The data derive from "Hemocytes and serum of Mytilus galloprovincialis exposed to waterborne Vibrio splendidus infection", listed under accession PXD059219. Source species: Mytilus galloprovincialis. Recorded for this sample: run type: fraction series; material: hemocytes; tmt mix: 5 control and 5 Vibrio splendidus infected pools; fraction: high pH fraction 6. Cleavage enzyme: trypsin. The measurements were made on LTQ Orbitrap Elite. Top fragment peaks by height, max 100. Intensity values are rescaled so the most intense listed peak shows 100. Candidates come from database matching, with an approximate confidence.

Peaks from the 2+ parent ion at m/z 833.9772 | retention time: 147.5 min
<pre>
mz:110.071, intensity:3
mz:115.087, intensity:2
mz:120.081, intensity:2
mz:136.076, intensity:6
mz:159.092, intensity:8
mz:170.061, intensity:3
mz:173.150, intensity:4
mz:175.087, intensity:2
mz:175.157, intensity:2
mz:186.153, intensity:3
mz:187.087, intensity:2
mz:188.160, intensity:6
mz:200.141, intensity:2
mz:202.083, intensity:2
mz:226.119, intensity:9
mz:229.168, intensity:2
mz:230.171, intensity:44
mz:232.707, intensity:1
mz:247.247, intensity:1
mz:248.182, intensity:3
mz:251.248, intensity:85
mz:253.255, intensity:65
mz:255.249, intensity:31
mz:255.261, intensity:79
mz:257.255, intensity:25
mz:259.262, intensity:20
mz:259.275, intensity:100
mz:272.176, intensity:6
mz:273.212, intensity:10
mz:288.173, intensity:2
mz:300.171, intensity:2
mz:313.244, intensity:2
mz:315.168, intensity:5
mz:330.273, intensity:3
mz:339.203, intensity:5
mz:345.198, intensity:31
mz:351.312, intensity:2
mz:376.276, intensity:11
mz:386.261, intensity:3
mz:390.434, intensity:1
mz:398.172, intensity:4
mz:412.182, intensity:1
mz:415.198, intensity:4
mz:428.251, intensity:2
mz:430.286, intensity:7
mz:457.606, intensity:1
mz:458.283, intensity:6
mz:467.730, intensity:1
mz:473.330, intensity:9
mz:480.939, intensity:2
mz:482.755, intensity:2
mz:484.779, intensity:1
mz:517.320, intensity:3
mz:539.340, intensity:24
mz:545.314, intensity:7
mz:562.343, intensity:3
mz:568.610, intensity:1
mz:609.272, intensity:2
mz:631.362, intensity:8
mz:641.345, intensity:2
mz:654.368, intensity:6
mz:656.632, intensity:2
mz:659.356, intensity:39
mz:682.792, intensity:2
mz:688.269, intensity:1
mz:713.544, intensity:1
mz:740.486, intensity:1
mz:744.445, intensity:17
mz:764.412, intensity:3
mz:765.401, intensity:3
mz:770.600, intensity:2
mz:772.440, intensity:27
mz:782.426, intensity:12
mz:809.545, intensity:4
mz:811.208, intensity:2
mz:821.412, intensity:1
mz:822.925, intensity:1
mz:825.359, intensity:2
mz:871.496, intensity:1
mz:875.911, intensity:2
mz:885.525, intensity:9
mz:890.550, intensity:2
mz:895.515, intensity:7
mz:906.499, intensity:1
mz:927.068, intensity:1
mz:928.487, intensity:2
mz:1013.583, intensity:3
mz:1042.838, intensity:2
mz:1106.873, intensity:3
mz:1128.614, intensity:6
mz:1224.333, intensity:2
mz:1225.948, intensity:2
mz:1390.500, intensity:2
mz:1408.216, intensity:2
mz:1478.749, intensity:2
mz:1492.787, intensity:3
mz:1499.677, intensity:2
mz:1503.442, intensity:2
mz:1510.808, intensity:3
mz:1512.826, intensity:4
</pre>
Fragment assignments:
mz,ion
376.276,y1 +K(tmt)
539.340,y2 +Y
654.368,y3 +D
782.426,y4 +Q
895.515,y5 +I
345.198,b1 +(tmt)-D
458.283,b2 +L
545.314,b3 +S
659.356,b4 +N
772.440,b5 +L
885.525,b6 +I
1013.583,b7 +Q
1128.614,b8 +D
764.412,y4-H2O
765.401,y4-NH3
641.345,b4-H2O
430.286,a2
517.320,a3
631.362,a4
744.445,a5
315.168,int(LSN)
428.251,int(LSNL)
136.076,immonium Y
230.171,intact tag
Proposed sequence: (tmt)-DLSNLIQDYK(tmt) [0.99]
Mods: a TMT 6/10/11-plex tag on the N-terminus and a TMT 6/10/11-plex tag on K10; Formula: C69[13C]8H125N15[15N]2O23; Mass error: +3.3 ppm; Share of listed intensity explained: 33%; Species: Mytilus galloprovincialis; Neutral mass: 1665.940 Da